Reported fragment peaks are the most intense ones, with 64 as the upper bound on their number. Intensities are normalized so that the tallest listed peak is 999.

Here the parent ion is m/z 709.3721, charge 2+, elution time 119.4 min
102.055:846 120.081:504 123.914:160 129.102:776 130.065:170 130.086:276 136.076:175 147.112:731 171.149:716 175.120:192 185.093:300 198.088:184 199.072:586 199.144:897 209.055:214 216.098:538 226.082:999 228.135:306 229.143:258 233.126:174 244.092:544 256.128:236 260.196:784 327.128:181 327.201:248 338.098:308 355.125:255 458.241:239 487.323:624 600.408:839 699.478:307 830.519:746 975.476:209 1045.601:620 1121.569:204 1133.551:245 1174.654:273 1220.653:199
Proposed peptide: ENESQMVLNILK (firm)
Modified residues: none; Calculated monoisotopic mass: 1416.7283 Da; Matched intensity: 62%; Protein: RAVE complex protein Rav1 C-terminal domain-containing protein (rbc-1, A0A4V0IKJ4); Protein positions: 1302-1313; Species: Caenorhabditis elegans; Precursor neutral mass: 1416.730 Da; Order taken from the database: E1-N2, S4-Q5, N9-I10
Annotation: 102.055 a1; 129.102 y1-H2O; 130.086 y1-NH3; 147.112 y1; 216.098 a2; 226.082 b2-H2O; 228.135 internal LN; 244.092 b2; 260.196 y2; 327.201 internal VLN; 355.125 b3-H2O; 458.241 internal MVLN; 487.323 y4; 600.408 y5; 699.478 y6; 830.519 y7; 1045.601 y9; 1174.654 y10

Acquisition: The sample analysed here came from Caenorhabditis elegans. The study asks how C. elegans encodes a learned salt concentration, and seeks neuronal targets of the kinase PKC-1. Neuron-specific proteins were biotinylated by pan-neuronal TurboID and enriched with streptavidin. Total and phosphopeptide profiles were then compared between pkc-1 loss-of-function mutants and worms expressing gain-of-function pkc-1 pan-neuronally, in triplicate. Conditions of this sample: material: whole animals, neuronal proteins labelled by TurboID; genotype: pan-neuronal pkc-1(A160E) gain of function; pan-neuronal TurboID; time: young adult; extract: streptavidin-enriched proteins, total peptides. Digested with trypsin. Fragmentation: HCD; instrument: Q Exactive HF.